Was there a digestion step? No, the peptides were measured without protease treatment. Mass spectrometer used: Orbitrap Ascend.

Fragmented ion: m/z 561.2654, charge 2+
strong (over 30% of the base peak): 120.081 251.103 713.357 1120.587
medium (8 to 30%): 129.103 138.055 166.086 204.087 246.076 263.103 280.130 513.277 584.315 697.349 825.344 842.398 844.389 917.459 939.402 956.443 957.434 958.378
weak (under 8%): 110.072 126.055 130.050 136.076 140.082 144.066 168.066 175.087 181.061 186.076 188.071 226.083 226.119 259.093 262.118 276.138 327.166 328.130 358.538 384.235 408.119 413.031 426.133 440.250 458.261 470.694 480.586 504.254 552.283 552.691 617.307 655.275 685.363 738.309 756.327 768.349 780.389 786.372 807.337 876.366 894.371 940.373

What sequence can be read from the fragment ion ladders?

The precursor sits at m/z 561.2654 with charge 2+, so the neutral mass is 1120.516 Da.

b ladder, read from the N-terminal end, beginning with a proton (1.007):
b? 384.235: +383.228 = an open gap
b? 513.277: +129.042 = E
b? 584.315: +71.038 = A
b? 713.357: +129.042 = E
b? 842.398: +129.041 = E
b? 956.443: +114.045 = N
From the final b ion to the full peptide (MH+, water subtracted): 147.07 = F

From these steps alone: {383.228}EAEENF.

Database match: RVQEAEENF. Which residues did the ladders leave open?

383.228: RVQ, 383.228 by calculation
Whole peptide: calculated 1120.515 Da, measured 1120.516.

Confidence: 99%
Peak labels: y1 +F 166.086, y2 +N 280.130, b3 +RVQ 384.235, b4 +E 513.277, b5 +A 584.315, b6 +E 713.357, b7 +E 842.398, b8 +N 956.443, y2-H2O 262.118, y2-NH3 263.103, a6 685.363, F immonium 120.081
Likely co-fragmented peptide: DYM(ox)KTTSNF, charge 2, m/z 561.74; its peaks: b3 426.133, b5 655.275, y6 697.349, b6 756.327, y7 844.389